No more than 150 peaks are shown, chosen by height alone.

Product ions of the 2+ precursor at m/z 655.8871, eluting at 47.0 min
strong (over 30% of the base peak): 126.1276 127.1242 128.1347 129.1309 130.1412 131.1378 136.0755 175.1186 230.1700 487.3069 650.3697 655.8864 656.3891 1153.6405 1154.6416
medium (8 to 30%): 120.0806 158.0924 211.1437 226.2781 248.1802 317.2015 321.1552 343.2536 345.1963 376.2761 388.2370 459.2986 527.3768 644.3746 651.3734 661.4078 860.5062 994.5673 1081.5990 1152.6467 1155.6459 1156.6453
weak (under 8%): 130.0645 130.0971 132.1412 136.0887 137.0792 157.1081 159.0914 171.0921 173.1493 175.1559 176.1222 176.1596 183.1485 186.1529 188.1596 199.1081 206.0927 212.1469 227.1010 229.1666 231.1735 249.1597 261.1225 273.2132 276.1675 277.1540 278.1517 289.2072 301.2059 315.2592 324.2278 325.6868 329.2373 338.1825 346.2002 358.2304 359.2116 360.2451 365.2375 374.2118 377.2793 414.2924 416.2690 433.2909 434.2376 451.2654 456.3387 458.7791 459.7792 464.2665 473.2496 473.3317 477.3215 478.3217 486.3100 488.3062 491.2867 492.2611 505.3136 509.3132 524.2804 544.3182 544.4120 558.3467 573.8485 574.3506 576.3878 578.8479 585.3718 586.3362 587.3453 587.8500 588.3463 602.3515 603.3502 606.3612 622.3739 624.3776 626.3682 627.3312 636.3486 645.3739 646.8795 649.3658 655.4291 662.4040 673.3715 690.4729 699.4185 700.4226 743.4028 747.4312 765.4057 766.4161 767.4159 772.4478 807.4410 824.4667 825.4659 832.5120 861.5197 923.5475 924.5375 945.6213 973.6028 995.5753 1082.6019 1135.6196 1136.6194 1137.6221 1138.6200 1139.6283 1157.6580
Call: (+229.16)-SAVYPLLYR
Match confidence: confident
Elemental formula: C60[13C]4H100N13[15N]O15
Calculated monoisotopic mass: 1309.7597 Da
Protein: Nuclear receptor corepressor 2 (NCOR2, Q9Y618)
Taxon: Homo sapiens
Measured neutral mass: 1309.760 Da
Residues whose order the peaks leave open: none
Fragment assignments: 126.1276 reporter | 127.1242 reporter | 128.1347 reporter | 129.1309 reporter | 130.1412 reporter | 131.1378 reporter | 132.1412 reporter isotope | 136.0755 Imm-Y | 137.0792 Imm-Y isotope | 157.1081 y1-H2O+ | 158.0924 y1-NH3+ | 175.1186 y1+ | 176.1222 y1+ isotope | 183.1485 int PL-CO | 211.1437 int PL | 212.1469 int PL isotope | 230.1700 whole tag | 231.1735 whole tag isotope | 249.1597 int LY-CO | 261.1225 int YP | 277.1540 int LY | 289.2072 a1+ | 317.2015 b1+ | 321.1552 y2-NH3+ | 324.2278 int PLL | 338.1825 y2+ | 360.2451 a2+ | 388.2370 b2+ | 434.2376 y3-NH3+ | 451.2654 y3+ | 487.3069 b3+ | 488.3062 b3+ isotope | 622.3739 a4+ | 644.3746 y5-NH3+ | 645.3739 y5-NH3+ isotope | 646.8795 prec-H2O++ | 650.3697 b4+ | 651.3734 b4+ isotope | 655.8864 prec++ | 656.3891 prec++ isotope | 661.4078 y5+ | 747.4312 b5+ | 807.4410 y6-NH3+ | 824.4667 y6+ | 825.4659 y6+ isotope | 832.5120 a6+ | 860.5062 b6+ | 973.6028 b7+ | 994.5673 y8+ | 995.5753 y8+ isotope

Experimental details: The origin of the sample is Homo sapiens. Conditions of this sample: strain: SaOS-2; material: osteosarcoma cells; tmt mix: MST4 overexpression and empty vector control, three replicates each. The protease here was trypsin. Measured on Orbitrap Fusion (HCD).